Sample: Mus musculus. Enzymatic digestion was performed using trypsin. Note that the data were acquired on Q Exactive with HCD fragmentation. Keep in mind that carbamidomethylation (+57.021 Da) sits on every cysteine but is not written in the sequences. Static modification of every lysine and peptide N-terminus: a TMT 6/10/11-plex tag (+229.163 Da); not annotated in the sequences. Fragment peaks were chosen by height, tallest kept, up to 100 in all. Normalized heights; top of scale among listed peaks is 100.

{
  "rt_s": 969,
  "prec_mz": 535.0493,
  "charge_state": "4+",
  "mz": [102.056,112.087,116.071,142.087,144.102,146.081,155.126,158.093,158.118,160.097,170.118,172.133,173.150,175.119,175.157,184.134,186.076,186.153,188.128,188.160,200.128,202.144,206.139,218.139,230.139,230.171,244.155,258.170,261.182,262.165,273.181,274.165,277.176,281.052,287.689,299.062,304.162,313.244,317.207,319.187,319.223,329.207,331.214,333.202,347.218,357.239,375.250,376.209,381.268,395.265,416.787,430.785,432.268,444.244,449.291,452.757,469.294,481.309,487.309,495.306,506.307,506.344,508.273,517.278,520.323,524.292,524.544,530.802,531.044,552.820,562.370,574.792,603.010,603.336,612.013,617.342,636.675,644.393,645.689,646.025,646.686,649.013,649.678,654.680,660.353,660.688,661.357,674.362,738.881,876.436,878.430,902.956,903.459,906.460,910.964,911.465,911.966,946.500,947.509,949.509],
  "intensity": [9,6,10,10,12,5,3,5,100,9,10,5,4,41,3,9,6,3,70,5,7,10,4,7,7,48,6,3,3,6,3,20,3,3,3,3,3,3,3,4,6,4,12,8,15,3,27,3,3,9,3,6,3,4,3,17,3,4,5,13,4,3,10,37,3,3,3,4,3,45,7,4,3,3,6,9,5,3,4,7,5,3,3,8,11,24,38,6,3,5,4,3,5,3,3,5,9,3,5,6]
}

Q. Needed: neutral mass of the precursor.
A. (m/z − 1.00728) × 4 = 2136.168 Da.

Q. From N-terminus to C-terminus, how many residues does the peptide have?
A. It contains 12 residues.

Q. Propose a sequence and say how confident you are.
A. TTKAEDENEKER
Posterior probability: 99%

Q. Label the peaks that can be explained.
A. 102.06 = immonium E, 112.09 = immonium R-NH3, 158.09 = y1-NH3, 175.12 = y1, 230.17 = whole tag, 304.16 = y2, 395.27 = b3(2+), 430.79 = b4(2+), 432.27 = b2, 444.24 = y5-NH3(2+), 452.76 = y5(2+), 495.31 = b5(2+), 508.27 = y6-H2O(2+), 517.28 = y6(2+), 552.82 = b6(2+), 574.79 = y7(2+), 612.01 = b10(3+), 617.34 = b7(2+), 644.39 = y3-NH3, 674.36 = b8(2+), 738.88 = b9(2+)

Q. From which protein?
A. Proteasome adapter and scaffold protein ECM29 (Ecpas, Q6PDI5), residues 1669 to 1680.

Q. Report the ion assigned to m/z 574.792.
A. m/z 574.792 represents y7(2+), namely the last 7 residues (DENEKER), charge 2+.

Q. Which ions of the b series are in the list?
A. b2, b3, b4, b5, b6, b7, b8, b9 and b10.